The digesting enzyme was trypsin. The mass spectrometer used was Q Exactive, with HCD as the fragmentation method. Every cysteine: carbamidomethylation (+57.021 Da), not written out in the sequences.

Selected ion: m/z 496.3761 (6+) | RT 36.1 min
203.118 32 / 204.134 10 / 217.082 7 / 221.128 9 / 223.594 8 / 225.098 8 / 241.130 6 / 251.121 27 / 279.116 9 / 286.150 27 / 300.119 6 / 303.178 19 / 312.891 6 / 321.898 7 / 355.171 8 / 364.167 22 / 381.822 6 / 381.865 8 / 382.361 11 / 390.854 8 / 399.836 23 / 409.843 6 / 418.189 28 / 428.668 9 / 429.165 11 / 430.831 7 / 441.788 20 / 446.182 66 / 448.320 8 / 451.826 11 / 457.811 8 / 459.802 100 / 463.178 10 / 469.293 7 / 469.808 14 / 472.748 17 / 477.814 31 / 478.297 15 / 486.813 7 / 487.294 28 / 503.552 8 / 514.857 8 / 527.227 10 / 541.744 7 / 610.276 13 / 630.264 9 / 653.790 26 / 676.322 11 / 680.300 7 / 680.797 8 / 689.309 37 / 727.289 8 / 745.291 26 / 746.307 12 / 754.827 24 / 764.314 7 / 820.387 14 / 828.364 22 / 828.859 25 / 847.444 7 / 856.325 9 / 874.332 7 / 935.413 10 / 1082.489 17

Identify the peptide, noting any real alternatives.
RECPSDECGAGVFMASHFDRHYCGK
Reliability: 0.99

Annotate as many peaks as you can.
204.134 (y2), 223.594 (b3²⁺), 225.098 (internal SH), 251.121 (internal FM-CO), 279.116 (internal FM), 286.150 (b2), 300.119 (internal PSD), 364.167 (y3), 418.189 (a3), 428.668 (b7-H2O²⁺), 446.182 (b3), 503.552 (y12³⁺), 527.227 (y4), 541.744 (y8²⁺), 610.276 (y9²⁺), 630.264 (b5), 653.790 (y10²⁺), 680.300 (y11-H2O²⁺), 680.797 (y11-NH3²⁺), 689.309 (y11²⁺), 727.289 (b6-H2O), 745.291 (b6), 746.307 (y12-NH3²⁺), 754.827 (y12²⁺), 820.387 (y6), 828.364 (y13²⁺), 828.859 (y13²⁺ M+1), 856.325 (b7-H2O), 874.332 (b7), 935.413 (y7), 1082.489 (y8)